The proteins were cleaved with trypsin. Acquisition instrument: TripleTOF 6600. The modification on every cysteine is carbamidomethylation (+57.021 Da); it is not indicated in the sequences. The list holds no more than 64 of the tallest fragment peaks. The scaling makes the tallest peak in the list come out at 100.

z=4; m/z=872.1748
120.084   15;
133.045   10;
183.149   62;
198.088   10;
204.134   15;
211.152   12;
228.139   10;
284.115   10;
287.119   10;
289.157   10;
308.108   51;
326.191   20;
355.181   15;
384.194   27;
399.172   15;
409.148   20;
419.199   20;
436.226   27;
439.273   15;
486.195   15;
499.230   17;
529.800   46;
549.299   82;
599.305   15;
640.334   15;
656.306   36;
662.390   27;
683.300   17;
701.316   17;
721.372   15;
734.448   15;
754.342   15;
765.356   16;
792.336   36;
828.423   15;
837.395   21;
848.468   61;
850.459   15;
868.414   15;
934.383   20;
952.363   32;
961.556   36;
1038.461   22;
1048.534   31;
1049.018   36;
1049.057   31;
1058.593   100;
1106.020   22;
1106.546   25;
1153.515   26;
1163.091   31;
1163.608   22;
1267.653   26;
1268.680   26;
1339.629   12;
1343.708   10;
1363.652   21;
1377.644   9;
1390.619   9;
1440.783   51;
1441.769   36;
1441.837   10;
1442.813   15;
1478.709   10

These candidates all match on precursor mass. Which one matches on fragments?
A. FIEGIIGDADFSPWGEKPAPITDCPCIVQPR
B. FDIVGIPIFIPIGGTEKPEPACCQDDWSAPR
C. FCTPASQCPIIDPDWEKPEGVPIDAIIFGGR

C
How many b and y ions does each candidate match? 0 for A, 0 for B and 18 for C.

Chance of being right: 99%
Peaks accounted for:
ion	m/z
y10	1058.593
y5	549.299
y8	848.468
b2	308.108
y14	1440.783
y10(2+)	529.800
y14 iso1	1441.769
internal PDWEK	656.306
b7	792.336
y9	961.556
b8	952.363
y19(2+)	1048.534
y4	436.226
y6	662.390
y23(2+)	1267.653
y20(2+)	1106.020
b3	409.148
y4-NH3	419.199
b8-H2O	934.383
internal QCPI	499.230
a1	120.084
imm C(cam)	133.045
y3	289.157
y13	1343.708
b12	1390.619